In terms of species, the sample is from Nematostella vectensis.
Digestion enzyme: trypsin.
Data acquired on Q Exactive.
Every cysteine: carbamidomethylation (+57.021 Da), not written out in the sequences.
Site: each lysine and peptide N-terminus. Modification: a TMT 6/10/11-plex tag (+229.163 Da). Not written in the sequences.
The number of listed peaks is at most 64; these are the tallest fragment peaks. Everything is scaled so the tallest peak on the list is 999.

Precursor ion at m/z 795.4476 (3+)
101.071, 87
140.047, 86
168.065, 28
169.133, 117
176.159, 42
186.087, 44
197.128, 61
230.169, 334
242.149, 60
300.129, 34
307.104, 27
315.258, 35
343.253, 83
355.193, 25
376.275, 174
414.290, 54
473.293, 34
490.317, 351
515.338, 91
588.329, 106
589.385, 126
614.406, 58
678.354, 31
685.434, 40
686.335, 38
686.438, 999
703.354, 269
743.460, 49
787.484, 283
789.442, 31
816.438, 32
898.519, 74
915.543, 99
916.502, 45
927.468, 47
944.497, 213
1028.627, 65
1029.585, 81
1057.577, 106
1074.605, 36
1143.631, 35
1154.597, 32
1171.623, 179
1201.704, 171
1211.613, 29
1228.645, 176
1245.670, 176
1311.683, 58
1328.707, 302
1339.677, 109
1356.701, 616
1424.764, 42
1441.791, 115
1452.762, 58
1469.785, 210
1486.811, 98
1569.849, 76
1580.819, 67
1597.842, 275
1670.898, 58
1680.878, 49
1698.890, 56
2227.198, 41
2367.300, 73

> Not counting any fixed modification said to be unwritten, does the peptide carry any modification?
None.

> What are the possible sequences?
SRDDLQLNGQLQTPVNK
Match probability: 0.99

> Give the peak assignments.
m/z 376.275: y1
m/z 490.317: y2
m/z 589.385: y3
m/z 686.438: y4
m/z 787.484: y5
m/z 915.543: y6
m/z 1028.627: y7
m/z 588.329: b3
m/z 703.354: b4
m/z 816.438: b5
m/z 944.497: b6
m/z 1057.577: b7
m/z 1171.623: b8
m/z 1228.645: b9
m/z 1356.701: b10
m/z 1469.785: b11
m/z 1597.842: b12
m/z 1698.890: b13
m/z 473.293: y2-NH3
m/z 898.519: y6-NH3
m/z 927.468: b6-NH3
m/z 1154.597: b8-NH3
m/z 1211.613: b9-NH3
m/z 1339.677: b10-NH3
m/z 1452.762: b11-NH3
m/z 1580.819: b12-NH3
m/z 1680.878: b13-H2O
m/z 916.502: a6
m/z 1029.585: a7
m/z 1143.631: a8
m/z 1328.707: a10
m/z 1441.791: a11
m/z 1569.849: a12
m/z 1670.898: a13
m/z 789.442: precursor-H2O 3+
m/z 169.133: int(PV-CO)
m/z 186.087: int(GQ)
m/z 197.128: int(PV)
m/z 242.149: int(LQ)
m/z 300.129: int(NGQ)
m/z 101.071: immonium Q
m/z 230.169: cleaved tag